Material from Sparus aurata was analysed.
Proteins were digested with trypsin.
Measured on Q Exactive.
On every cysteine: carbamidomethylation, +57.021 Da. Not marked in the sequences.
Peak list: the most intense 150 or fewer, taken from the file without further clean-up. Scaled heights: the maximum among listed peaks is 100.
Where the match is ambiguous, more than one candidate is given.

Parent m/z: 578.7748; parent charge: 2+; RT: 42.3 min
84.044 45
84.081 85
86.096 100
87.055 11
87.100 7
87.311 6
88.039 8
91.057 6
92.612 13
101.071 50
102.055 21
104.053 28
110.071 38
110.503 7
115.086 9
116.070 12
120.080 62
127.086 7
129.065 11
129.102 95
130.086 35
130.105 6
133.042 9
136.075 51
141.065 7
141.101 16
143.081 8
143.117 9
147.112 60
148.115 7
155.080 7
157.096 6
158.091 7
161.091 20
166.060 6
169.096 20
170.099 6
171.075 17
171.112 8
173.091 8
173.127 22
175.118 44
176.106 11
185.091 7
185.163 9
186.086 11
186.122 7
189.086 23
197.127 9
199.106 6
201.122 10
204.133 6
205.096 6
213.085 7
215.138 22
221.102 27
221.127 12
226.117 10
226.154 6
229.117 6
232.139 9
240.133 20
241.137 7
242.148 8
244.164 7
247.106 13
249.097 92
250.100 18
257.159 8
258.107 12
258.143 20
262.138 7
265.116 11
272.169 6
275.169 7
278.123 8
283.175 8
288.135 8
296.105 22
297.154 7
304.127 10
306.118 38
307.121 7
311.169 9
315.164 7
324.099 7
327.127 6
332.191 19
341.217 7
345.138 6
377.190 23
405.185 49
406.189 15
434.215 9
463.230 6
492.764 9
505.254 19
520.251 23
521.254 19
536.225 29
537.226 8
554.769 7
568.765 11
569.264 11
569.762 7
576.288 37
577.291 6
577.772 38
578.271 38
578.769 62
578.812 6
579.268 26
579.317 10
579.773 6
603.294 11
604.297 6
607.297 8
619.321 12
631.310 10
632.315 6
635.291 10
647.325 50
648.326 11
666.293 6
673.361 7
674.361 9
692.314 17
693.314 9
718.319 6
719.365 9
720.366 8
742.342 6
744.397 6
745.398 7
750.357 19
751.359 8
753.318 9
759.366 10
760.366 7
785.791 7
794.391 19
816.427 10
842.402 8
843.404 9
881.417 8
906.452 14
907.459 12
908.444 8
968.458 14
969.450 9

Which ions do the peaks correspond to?
175.118 is y1; 434.215 is y3; 505.254 is y4; 576.288 is y5; 647.325 is y6; 794.391 is y7; 881.417 is y8; 968.458 is y9; 189.086 is b2; 158.091 is y1-NH3; 171.075 is b2-H2O; 258.107 is b3-H2O; 345.138 is b4-H2O; 161.091 is a2; 578.769 is p^2; 84.044 is immonium Q-NH3; 101.071 is immonium Q; 104.053 is immonium M; 120.080 is immonium F; 577.291 is y5 13C; 579.268 is p^2 13C; 579.773 is p^2 13C2; 648.326 is y6 13C

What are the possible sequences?
TSSSFAAAMQR
Est. probability: 99%

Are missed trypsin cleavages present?
The peptide contains none.

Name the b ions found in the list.
b2.

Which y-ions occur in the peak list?
y1, y3, y4, y5, y6, y7, y8 and y9.

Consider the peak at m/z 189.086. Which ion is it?
The ion at m/z 189.086 is b2, corresponding to the first 2 residues (TS), charge 1+.